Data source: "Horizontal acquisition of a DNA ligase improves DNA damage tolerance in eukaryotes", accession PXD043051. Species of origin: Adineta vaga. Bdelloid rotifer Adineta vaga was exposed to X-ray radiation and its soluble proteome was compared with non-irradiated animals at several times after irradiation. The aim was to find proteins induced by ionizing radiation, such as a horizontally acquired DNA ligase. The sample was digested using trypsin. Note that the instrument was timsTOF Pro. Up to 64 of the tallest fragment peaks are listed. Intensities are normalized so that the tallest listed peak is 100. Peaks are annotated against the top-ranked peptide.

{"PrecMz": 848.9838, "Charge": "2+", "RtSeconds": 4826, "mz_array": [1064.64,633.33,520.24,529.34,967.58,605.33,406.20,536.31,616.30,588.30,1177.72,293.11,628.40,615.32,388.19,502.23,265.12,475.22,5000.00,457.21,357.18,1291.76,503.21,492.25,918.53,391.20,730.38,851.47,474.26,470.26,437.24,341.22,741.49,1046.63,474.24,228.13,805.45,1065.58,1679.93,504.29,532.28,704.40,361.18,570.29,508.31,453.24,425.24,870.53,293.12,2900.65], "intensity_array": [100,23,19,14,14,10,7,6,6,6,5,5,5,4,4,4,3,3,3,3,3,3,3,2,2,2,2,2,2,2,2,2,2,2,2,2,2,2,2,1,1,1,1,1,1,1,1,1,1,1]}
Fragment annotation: 529.34 = y5+, 628.40 = y6+, 741.49 = y7+, 870.53 = y8+, 967.58 = y9+, 1064.64 = y10+, 1177.72 = y11+, 1291.76 = y12+, 293.11 = b2+, 406.20 = b3+, 520.24 = b4+, 633.33 = b5+, 730.38 = b6+, 1046.63 = y10-H2O+, 388.19 = b3-H2O+, 502.23 = b4-H2O+, 503.21 = b4-NH3+, 615.32 = b5-H2O+, 616.30 = b5-NH3+, 265.12 = a2+, 492.25 = a4+, 605.33 = a5+, 228.13 = int. LN, 341.22 = int. LNL, 391.20 = int. YLN, 437.24 = int. LPPE, 504.29 = int. YLNL, 536.31 = int. PPEIV
Candidate: EYLNLPPEIVPATLK (0.99)
Chemical formula: C80H129N17O23 | Monoisotopic mass: 1695.9447 Da | Mass error: +4.9 ppm | Bonds covered: 9 of 14 | Residues whose order the peaks leave open: E1-Y2, P11-K15